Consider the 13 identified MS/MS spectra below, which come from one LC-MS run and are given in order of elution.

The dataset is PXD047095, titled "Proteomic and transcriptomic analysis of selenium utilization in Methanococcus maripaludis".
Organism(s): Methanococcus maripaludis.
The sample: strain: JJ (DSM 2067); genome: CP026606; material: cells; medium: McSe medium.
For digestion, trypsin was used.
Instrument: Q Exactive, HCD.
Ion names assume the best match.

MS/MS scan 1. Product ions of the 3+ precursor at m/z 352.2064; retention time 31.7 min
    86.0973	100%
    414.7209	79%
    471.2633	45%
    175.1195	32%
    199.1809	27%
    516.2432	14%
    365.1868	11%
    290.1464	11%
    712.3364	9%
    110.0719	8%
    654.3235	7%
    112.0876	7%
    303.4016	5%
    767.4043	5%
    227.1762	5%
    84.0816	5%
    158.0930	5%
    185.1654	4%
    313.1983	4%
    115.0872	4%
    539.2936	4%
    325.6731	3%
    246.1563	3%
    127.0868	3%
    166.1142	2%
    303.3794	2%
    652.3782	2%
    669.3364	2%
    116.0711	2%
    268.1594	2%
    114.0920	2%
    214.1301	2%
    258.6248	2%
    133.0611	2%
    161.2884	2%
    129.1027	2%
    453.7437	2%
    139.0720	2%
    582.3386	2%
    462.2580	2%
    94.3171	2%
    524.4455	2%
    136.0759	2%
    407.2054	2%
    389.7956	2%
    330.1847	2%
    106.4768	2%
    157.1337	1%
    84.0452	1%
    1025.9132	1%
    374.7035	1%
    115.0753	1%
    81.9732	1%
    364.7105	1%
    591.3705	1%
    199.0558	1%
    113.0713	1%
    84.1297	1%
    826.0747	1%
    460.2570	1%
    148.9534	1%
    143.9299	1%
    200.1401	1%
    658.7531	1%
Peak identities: 175.1195 y(1), 290.1464 y(2), 516.2432 y(4), 258.6248 y(4)²⁺, 365.1868 y(6)²⁺, 414.7209 y(7)²⁺, 471.2633 y(8)²⁺, 227.1762 b(2), 158.0930 y(1)-NH3, 712.3364 y(6)-NH3, 462.2580 y(8)-H2O²⁺, 199.1809 a(2), 214.1301 internal GR, 313.1983 internal VGR, 84.0452 imm(E-H2O), 86.0973 imm(L/I), 112.0876 imm(R-NH3)
Peptide: LLVGRPEDR - secure, 99%
PTMs: none
Error: +4.0 ppm
Source protein: Ribonuclease P protein component 1 (rnp1, P60832)
Precursor neutral mass: 1053.597 Da

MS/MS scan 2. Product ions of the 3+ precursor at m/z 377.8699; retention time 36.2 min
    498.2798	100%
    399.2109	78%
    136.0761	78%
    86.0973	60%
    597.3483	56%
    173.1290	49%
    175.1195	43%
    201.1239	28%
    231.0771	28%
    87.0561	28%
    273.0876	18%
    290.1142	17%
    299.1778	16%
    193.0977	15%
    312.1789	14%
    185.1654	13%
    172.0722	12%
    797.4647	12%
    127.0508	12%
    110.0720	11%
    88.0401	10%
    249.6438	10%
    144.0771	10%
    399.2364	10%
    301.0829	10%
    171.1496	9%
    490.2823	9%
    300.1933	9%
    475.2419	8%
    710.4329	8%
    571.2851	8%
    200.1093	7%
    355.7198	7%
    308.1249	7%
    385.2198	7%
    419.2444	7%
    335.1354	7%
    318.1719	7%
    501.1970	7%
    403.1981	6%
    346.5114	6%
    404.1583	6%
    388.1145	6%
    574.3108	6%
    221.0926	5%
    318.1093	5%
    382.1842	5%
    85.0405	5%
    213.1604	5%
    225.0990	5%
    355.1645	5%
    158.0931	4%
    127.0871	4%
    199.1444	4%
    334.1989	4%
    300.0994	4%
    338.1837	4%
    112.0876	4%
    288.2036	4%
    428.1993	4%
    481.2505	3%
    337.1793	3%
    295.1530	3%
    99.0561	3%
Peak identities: 175.1195 y(1), 312.1789 y(2), 399.2109 y(3), 200.1093 y(3)²⁺, 498.2798 y(4), 249.6438 y(4)²⁺, 597.3483 y(5), 299.1778 y(5)²⁺, 710.4329 y(6), 355.7198 y(6)²⁺, 797.4647 y(7), 399.2364 y(7)²⁺, 172.0722 b(2), 335.1354 b(3), 158.0931 y(1)-NH3, 295.1530 y(2)-NH3, 382.1842 y(3)-NH3, 481.2505 y(4)-NH3, 318.1093 b(3)-NH3, 404.1583 b(4)-H2O, 87.0561 a(1), 144.0771 a(2), 171.1496 internal VV-CO, 173.1290 internal SL-CO, 185.1654 internal LV-CO, 193.0977 internal GY-CO, 199.1444 internal VV, 201.1239 internal SL, 213.1604 internal LV, 221.0926 internal GY, 225.0990 internal SH, 290.1142 internal GYS-H2O, 300.1933 internal SLV, 308.1249 internal GYS, 86.0973 imm(L/I), 110.0720 imm(H), 112.0876 imm(R-NH3), 136.0761 imm(Y)
Peptide: NGYSLVVSHR - secure, 99%
PTMs: none
Error: +4.1 ppm
Source protein: Enolase (eno, Q6M075)
Precursor neutral mass: 1130.588 Da

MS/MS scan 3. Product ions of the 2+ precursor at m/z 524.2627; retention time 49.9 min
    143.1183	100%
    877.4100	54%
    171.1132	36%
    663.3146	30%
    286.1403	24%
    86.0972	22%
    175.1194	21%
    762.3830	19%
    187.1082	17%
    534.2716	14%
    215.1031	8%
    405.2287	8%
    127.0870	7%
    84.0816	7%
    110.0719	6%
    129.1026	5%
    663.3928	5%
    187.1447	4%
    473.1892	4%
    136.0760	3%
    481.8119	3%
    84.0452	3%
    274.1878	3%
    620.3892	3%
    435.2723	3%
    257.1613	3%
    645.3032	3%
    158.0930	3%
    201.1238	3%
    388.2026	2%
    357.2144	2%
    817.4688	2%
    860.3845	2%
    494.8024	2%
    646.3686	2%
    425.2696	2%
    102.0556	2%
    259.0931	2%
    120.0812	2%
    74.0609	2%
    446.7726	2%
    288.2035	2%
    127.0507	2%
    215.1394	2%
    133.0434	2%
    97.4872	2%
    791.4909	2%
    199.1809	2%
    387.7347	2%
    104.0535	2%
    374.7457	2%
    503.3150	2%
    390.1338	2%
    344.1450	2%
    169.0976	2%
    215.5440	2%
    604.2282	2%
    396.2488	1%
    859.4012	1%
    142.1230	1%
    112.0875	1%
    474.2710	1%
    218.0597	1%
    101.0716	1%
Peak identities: 175.1194 y(1), 274.1878 y(2), 405.2287 y(3), 534.2716 y(4), 663.3146 y(5), 762.3830 y(6), 877.4100 y(7), 171.1132 b(2), 286.1403 b(3), 158.0930 y(1)-NH3, 257.1613 y(2)-NH3, 388.2026 y(3)-NH3, 645.3032 y(5)-H2O, 859.4012 y(7)-H2O, 860.3845 y(7)-NH3, 143.1183 a(2), 187.1082 internal VD-CO, 215.1031 internal VD, 259.0931 internal EE, 344.1450 internal DVE, 390.1338 internal EEM, 473.1892 internal DVEE, 84.0452 imm(E-H2O), 102.0556 imm(E), 104.0535 imm(M), 112.0875 imm(R-NH3)
Peptide: AVDVEEMVR - secure, 99%
PTMs: none
Error: +4.0 ppm
Source protein: DNA/RNA-binding protein Alba (albA, A6VHK2)
Precursor neutral mass: 1046.511 Da

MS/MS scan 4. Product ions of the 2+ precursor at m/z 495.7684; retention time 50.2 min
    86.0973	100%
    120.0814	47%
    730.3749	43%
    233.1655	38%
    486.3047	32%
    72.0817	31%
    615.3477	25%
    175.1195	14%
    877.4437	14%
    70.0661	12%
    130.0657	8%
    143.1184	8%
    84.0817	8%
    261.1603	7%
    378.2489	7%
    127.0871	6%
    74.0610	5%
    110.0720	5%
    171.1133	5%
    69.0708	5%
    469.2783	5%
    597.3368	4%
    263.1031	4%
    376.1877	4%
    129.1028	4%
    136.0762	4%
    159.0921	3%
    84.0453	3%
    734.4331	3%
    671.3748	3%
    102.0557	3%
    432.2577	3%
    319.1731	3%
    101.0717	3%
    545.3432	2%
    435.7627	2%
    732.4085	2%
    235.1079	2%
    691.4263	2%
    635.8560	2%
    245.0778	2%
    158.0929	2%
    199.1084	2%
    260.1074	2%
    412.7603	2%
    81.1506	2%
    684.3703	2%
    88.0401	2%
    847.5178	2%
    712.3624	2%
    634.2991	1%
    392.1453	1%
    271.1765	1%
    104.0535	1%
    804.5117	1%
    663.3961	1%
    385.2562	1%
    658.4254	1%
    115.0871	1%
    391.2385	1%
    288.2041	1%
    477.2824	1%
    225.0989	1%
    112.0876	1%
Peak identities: 175.1195 y(1), 288.2041 y(2), 486.3047 y(4), 615.3477 y(5), 730.3749 y(6), 877.4437 y(7), 261.1603 b(2), 376.1877 b(3), 158.0929 y(1)-NH3, 271.1765 y(2)-NH3, 469.2783 y(4)-NH3, 597.3368 y(5)-H2O, 712.3624 y(6)-H2O, 233.1655 a(2), 171.1133 internal PT-CO, 199.1084 internal PT, 235.1079 internal FD-CO, 245.0778 internal DE, 263.1031 internal FD, 392.1453 internal FDE, 70.0661 imm(P), 74.0610 imm(T), 84.0453 imm(E-H2O), 86.0973 imm(L/I), 88.0401 imm(D), 102.0557 imm(E), 112.0876 imm(R-NH3), 120.0814 imm(F)
Peptide: IFDEPTLR - secure, 99%
PTMs: none
Error: +4.1 ppm
Precursor neutral mass: 989.522 Da

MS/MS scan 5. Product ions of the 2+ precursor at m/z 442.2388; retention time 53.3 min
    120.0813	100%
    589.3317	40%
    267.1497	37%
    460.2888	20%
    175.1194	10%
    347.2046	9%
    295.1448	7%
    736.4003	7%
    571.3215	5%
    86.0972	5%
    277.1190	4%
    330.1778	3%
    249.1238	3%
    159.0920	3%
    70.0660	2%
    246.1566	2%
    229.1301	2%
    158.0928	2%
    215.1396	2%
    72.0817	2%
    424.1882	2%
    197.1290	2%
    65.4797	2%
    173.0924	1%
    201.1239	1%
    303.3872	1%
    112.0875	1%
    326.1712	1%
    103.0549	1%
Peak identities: 175.1194 y(1), 246.1566 y(2), 347.2046 y(3), 460.2888 y(4), 589.3317 y(5), 736.4003 y(6), 295.1448 b(2), 424.1882 b(3), 158.0928 y(1)-NH3, 229.1301 y(2)-NH3, 330.1778 y(3)-NH3, 571.3215 y(5)-H2O, 267.1497 a(2), 173.0924 internal TA, 197.1290 internal IT-H2O, 215.1396 internal IT, 249.1238 internal FE-CO, 277.1190 internal FE, 86.0972 imm(L/I), 112.0875 imm(R-NH3), 120.0813 imm(F)
Peptide: FFEITAR - secure, 99%
PTMs: none
Error: +3.5 ppm
Precursor neutral mass: 882.463 Da

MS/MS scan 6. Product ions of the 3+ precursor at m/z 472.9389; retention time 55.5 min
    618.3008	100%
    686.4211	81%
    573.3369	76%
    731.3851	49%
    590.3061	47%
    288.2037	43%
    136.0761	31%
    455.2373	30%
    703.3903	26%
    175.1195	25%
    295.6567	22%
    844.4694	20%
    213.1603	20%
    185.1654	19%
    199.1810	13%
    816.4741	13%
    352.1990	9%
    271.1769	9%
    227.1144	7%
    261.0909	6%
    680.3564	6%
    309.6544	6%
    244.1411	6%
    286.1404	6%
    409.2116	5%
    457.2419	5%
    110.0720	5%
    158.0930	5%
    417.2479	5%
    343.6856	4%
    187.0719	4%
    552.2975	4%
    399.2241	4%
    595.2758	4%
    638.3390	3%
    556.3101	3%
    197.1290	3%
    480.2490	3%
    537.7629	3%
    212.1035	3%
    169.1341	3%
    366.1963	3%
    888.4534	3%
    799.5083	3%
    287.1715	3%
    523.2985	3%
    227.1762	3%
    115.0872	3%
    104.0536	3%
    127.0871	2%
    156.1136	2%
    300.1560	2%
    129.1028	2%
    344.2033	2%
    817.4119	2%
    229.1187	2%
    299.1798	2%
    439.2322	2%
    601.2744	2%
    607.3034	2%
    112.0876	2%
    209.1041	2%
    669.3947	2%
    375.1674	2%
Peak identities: 175.1195 y(1), 288.2037 y(2), 417.2479 y(3), 573.3369 y(5), 287.1715 y(5)²⁺, 686.4211 y(6), 799.5083 y(7), 244.1411 b(2), 455.2373 b(4), 618.3008 b(5), 309.6544 b(5)²⁺, 731.3851 b(6), 366.1963 b(6)²⁺, 844.4694 b(7), 158.0930 y(1)-NH3, 271.1769 y(2)-NH3, 457.2419 y(4)-NH3, 556.3101 y(5)-NH3, 669.3947 y(6)-NH3, 227.1144 b(2)-NH3, 601.2744 b(5)-NH3, 590.3061 a(5), 703.3903 a(6), 816.4741 a(7), 185.1654 internal IV-CO, 187.0719 internal GE, 199.1810 internal II-CO, 212.1035 internal PN, 213.1603 internal IV, 227.1762 internal II, 286.1404 internal VGE, 300.1560 internal GEI, 375.1674 internal PNY, 399.2241 internal IVGE, 112.0876 imm(R-NH3), 136.0761 imm(Y)
Peptide: SRPNYIIVGEIR - secure, 99%
PTMs: none
Error: +4.5 ppm
Precursor neutral mass: 1415.795 Da

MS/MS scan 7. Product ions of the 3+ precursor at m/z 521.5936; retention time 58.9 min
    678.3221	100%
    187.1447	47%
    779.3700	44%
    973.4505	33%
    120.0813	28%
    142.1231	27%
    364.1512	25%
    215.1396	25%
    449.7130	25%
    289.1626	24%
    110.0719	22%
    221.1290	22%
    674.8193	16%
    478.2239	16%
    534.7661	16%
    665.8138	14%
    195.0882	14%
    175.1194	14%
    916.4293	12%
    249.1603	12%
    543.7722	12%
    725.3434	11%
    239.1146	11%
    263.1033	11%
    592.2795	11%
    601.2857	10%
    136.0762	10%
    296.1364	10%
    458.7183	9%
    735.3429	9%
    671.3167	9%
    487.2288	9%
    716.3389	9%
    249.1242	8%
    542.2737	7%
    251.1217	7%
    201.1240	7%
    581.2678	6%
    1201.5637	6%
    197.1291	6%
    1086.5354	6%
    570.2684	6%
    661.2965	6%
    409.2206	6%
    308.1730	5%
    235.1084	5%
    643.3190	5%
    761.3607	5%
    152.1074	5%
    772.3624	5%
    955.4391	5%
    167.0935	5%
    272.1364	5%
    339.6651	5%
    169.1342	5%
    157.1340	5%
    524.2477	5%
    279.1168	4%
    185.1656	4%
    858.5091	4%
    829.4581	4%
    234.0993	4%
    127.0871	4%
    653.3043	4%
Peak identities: 175.1194 y(1), 289.1626 y(2), 581.2678 y(4), 678.3221 y(5), 339.6651 y(5)²⁺, 779.3700 y(6), 916.4293 y(7), 458.7183 y(7)²⁺, 973.4505 y(8), 487.2288 y(8)²⁺, 1086.5354 y(9), 543.7722 y(9)²⁺, 1201.5637 y(10), 601.2857 y(10)²⁺, 674.8193 y(11)²⁺, 725.3434 y(12)²⁺, 215.1396 b(2), 272.1364 y(2)-NH3, 661.2965 y(5)-NH3, 761.3607 y(6)-H2O, 449.7130 y(7)-H2O²⁺, 955.4391 y(8)-H2O, 478.2239 y(8)-H2O²⁺, 534.7661 y(9)-H2O²⁺, 592.2795 y(10)-H2O²⁺, 665.8138 y(11)-H2O²⁺, 716.3389 y(12)-H2O²⁺, 197.1291 b(2)-H2O, 187.1447 a(2), 167.0935 internal GH-CO, 195.0882 internal GH, 221.1290 internal TF-CO, 235.1084 internal FD-CO, 239.1146 internal HT, 249.1242 internal TF, 263.1033 internal FD, 296.1364 internal GHT, 308.1730 internal IGH, 364.1512 internal TFD, 409.2206 internal IGHT, 110.0719 imm(H), 120.0813 imm(F), 136.0762 imm(Y)
Peptide: ITFDIGHTPYENR - secure, 99%
PTMs: none
Error: +4.1 ppm
Precursor neutral mass: 1561.759 Da

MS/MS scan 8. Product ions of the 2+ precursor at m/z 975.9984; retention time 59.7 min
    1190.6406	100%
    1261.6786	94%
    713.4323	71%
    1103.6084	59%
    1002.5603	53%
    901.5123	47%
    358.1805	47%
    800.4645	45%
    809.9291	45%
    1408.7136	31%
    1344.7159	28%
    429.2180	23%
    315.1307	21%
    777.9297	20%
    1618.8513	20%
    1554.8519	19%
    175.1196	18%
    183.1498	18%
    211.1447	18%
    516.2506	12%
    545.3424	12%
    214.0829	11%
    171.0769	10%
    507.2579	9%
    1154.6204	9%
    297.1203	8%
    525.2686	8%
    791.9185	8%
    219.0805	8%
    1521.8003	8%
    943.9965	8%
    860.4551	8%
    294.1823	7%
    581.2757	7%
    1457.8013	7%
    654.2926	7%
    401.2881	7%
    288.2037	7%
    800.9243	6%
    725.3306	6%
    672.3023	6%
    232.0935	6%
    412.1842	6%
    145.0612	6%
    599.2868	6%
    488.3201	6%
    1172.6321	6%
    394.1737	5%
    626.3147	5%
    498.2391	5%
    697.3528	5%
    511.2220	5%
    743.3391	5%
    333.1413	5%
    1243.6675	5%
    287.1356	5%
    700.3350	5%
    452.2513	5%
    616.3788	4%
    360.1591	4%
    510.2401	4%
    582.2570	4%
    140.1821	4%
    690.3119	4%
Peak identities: 175.1196 y(1), 288.2037 y(2), 401.2881 y(3), 488.3201 y(4), 545.3424 y(5), 616.3788 y(6), 713.4323 y(7), 800.4645 y(8), 901.5123 y(9), 1002.5603 y(10), 1103.6084 y(11), 1190.6406 y(12), 1261.6786 y(13), 1408.7136 y(14), 1521.8003 y(15), 1618.8513 y(16), 809.9291 y(16)²⁺, 860.4551 y(17)²⁺, 145.0612 b(2), 232.0935 b(3), 333.1413 b(4), 690.3119 b(7), 1172.6321 y(12)-H2O, 1243.6675 y(13)-H2O, 1344.7159 y(14)-CH4SO, 1457.8013 y(15)-CH4SO, 1554.8519 y(16)-CH4SO, 777.9297 y(16)-CH4SO²⁺, 800.9243 y(16)-H2O²⁺, 214.0829 b(3)-H2O, 315.1307 b(4)-H2O, 412.1842 b(5)-H2O, 525.2686 b(6)-H2O, 626.3147 b(7)-CH4SO, 672.3023 b(7)-H2O, 697.3528 b(8)-CH4SO, 743.3391 b(8)-H2O, 943.9965 precursor-CH4SO²⁺, 183.1498 internal PL-CO, 211.1447 internal PL, 219.0805 internal M(+15.99)A, 358.1805 internal PLM(+15.99), 429.2180 internal PLM(+15.99)A, 516.2506 internal PLM(+15.99)AS
Peptide: SGSTPLM(+15.99)ASTTTSPAGSLIR - secure, 99%
PTMs: oxidation on M7
Error: +4.8 ppm
Precursor neutral mass: 1949.982 Da

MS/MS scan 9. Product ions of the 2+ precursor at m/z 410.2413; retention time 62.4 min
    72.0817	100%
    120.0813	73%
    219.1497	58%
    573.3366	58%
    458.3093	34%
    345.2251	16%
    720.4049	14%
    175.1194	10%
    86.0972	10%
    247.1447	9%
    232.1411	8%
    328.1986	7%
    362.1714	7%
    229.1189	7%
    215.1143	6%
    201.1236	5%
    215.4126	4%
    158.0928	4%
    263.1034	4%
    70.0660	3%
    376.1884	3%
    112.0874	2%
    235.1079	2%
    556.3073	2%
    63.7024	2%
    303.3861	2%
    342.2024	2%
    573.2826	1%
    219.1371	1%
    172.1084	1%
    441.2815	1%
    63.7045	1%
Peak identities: 175.1194 y(1), 232.1411 y(2), 345.2251 y(3), 458.3093 y(4), 573.3366 y(5), 720.4049 y(6), 247.1447 b(2), 362.1714 b(3), 158.0928 y(1)-NH3, 215.1143 y(2)-NH3, 328.1986 y(3)-NH3, 441.2815 y(4)-NH3, 556.3073 y(5)-NH3, 219.1497 a(2), 201.1236 internal DI-CO, 229.1189 internal DI, 235.1079 internal FD-CO, 263.1034 internal FD, 342.2024 internal DIL, 376.1884 internal FDI, 72.0817 imm(V), 86.0972 imm(L/I), 112.0874 imm(R-NH3), 120.0813 imm(F)
Peptide: VFDILGR - secure, 99%
PTMs: none
Error: +3.7 ppm
Source protein: Lysine--tRNA ligase (lysS, P0CW66)
Precursor neutral mass: 818.468 Da

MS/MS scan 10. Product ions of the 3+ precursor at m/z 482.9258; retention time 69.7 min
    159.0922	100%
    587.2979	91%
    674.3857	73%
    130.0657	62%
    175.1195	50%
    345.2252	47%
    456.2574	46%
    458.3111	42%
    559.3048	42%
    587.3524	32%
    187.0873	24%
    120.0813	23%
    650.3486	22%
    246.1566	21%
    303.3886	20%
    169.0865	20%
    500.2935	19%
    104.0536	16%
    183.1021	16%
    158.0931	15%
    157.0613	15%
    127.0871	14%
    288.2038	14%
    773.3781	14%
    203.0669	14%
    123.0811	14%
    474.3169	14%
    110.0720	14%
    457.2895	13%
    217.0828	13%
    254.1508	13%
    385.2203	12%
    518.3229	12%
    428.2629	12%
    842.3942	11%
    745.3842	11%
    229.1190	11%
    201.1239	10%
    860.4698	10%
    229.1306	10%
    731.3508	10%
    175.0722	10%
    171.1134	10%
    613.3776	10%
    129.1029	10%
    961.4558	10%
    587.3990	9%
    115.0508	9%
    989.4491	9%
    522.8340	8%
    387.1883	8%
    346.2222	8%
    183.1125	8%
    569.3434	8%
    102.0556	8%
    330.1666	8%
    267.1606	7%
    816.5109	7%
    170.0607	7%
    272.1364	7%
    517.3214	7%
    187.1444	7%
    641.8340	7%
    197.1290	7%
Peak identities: 175.1195 y(1), 246.1566 y(2), 345.2252 y(3), 458.3111 y(4), 587.3524 y(5), 674.3857 y(6), 860.4698 y(7), 272.1364 b(2), 385.2203 b(3), 456.2574 b(4), 587.2979 b(5), 773.3781 b(6), 387.1883 b(6)²⁺, 989.4491 b(8), 158.0931 y(1)-NH3, 229.1306 y(2)-NH3, 569.3434 y(5)-H2O, 842.3942 b(7)-H2O, 428.2629 a(4), 559.3048 a(5), 745.3842 a(6), 961.4558 a(8), 171.1134 internal VA, 201.1239 internal DI-CO, 217.0828 internal SE, 229.1190 internal DI, 330.1666 internal SEI, 102.0556 imm(E), 104.0536 imm(M), 159.0922 imm(W)
Peptide: RDIAMWSEIVAR - secure, 99%
PTMs: none
Error: +7.4 ppm
Precursor neutral mass: 1445.756 Da

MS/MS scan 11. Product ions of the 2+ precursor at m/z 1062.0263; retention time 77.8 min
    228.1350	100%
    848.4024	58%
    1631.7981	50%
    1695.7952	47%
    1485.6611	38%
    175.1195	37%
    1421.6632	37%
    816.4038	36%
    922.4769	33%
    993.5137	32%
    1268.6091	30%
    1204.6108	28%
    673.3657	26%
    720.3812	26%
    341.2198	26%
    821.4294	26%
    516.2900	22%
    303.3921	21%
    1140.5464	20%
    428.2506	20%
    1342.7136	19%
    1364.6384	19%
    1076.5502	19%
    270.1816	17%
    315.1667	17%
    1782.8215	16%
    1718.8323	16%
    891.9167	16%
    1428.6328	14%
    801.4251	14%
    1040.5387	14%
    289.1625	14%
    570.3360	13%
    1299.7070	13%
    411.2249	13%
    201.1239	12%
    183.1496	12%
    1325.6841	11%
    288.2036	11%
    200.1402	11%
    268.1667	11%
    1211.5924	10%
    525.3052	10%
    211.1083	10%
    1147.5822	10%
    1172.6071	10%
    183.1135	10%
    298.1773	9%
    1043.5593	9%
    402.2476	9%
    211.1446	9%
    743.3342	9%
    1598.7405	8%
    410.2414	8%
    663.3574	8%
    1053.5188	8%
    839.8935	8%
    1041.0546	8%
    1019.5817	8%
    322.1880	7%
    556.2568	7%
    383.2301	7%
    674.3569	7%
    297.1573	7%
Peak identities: 175.1195 y(1), 289.1625 y(2), 402.2476 y(3), 516.2900 y(4), 663.3574 y(5), 720.3812 y(6), 821.4294 y(7), 922.4769 y(8), 993.5137 y(9), 1140.5464 y(10), 1211.5924 y(11), 1268.6091 y(12), 1428.6328 y(13), 1485.6611 y(14), 743.3342 y(14)²⁺, 1598.7405 y(15), 1695.7952 y(16), 848.4024 y(16)²⁺, 1782.8215 y(17), 891.9167 y(17)²⁺, 228.1350 b(2), 341.2198 b(3), 428.2506 b(4), 525.3052 b(5), 1076.5502 y(10)-CH4SO, 1147.5822 y(11)-CH4SO, 1204.6108 y(12)-CH4SO, 1364.6384 y(13)-CH4SO, 1421.6632 y(14)-CH4SO, 1631.7981 y(16)-CH4SO, 816.4038 y(16)-CH4SO²⁺, 839.8935 y(16)-NH3²⁺, 1718.8323 y(17)-CH4SO, 211.1083 b(2)-NH3, 410.2414 b(4)-H2O, 411.2249 b(4)-NH3, 200.1402 a(2), 1053.5188 precursor-NH3²⁺, 183.1135 internal IS-H2O, 183.1496 internal PL-CO, 201.1239 internal IS, 211.1446 internal PL, 268.1667 internal PLG, 297.1573 internal NIS-H2O, 298.1773 internal ISP, 315.1667 internal NIS, 556.2568 internal PLGC(+57.02)GA
Peptide: INISPLGC(+57.02)GAM(+15.99)ATTGFNLNR - secure, 99%
PTMs: carbamidomethylation on C8 and oxidation on M11
Error: +3.8 ppm
Source protein: Argininosuccinate lyase (argH, O74026)
Precursor neutral mass: 2122.038 Da

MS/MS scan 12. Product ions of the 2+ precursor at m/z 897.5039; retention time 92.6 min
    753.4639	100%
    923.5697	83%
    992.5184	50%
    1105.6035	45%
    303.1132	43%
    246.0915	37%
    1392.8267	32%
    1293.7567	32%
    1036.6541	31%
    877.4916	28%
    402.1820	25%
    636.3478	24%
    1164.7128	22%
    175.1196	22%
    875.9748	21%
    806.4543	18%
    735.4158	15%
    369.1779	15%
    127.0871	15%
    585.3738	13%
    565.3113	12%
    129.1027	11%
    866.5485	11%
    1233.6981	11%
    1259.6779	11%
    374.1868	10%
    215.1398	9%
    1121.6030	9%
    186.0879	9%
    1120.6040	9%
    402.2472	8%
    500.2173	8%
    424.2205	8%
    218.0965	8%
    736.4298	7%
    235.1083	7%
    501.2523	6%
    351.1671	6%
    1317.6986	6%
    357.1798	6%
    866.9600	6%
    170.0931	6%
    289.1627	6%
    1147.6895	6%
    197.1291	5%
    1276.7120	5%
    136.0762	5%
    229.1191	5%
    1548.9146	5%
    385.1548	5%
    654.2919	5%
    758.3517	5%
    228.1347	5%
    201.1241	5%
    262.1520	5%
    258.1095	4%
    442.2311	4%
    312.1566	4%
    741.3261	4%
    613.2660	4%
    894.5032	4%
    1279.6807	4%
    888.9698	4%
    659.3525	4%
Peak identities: 175.1196 y(1), 262.1520 y(2), 585.3738 y(5), 753.4639 y(7), 866.5485 y(8), 923.5697 y(9), 1036.6541 y(10), 1164.7128 y(11), 1293.7567 y(12), 1392.8267 y(13), 1548.9146 y(15), 246.0915 b(2), 303.1132 b(3), 402.1820 b(4), 501.2523 b(5), 758.3517 b(7), 1147.6895 y(11)-NH3, 385.1548 b(4)-NH3, 613.2660 b(6)-NH3, 741.3261 b(7)-NH3, 218.0965 a(2), 374.1868 a(4), 201.1241 internal LS, 229.1191 internal VE, 258.1095 internal EQ, 357.1798 internal VEQ
Peptide: NMGVVEQIGIPAPLLSR - secure, 99%
PTMs: none
Error: +3.5 ppm
Precursor neutral mass: 1792.993 Da

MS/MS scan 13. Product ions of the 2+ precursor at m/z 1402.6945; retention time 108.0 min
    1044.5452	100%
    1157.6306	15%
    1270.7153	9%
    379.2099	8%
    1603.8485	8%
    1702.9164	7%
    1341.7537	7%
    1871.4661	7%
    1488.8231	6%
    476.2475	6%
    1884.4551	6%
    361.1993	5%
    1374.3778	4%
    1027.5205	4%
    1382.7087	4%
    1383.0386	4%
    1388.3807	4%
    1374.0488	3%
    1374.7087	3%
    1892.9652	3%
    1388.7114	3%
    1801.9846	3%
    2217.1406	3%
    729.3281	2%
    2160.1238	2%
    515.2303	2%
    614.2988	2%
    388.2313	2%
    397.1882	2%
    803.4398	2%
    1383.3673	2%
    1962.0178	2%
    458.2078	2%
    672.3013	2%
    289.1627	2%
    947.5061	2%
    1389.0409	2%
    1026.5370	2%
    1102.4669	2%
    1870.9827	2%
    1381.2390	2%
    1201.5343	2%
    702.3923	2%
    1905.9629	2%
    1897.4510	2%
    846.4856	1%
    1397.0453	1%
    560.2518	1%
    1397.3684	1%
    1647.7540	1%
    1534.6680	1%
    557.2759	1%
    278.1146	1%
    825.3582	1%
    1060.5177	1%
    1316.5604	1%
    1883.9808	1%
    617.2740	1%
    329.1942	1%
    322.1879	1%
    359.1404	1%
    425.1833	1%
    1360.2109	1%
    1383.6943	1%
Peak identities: 289.1627 y(2), 388.2313 y(3), 702.3923 y(6), 803.4398 y(7), 1044.5452 y(10), 1157.6306 y(11), 1270.7153 y(12), 1341.7537 y(13), 1488.8231 y(14), 1603.8485 y(15), 1702.9164 y(16), 1801.9846 y(17), 1962.0178 y(18), 2160.1238 y(20), 2217.1406 y(21), 278.1146 b(3), 425.1833 b(4), 1102.4669 b(10), 1201.5343 b(11), 1316.5604 b(12), 1534.6680 b(14), 1647.7540 b(15), 1026.5370 y(10)-H2O, 1027.5205 y(10)-NH3, 825.3582 b(8)-H2O, 397.1882 a(4), 359.1404 internal PTC(+57.02), 458.2078 internal PTC(+57.02)V, 557.2759 internal PTC(+57.02)VV, 672.3013 internal PTC(+57.02)VVD
Peptide: YGGFYGPTC(+57.02)VVDFALIPGSTSNIVNR - secure, 99%
PTMs: carbamidomethylation on C9
Error: +3.7 ppm
Precursor neutral mass: 2803.374 Da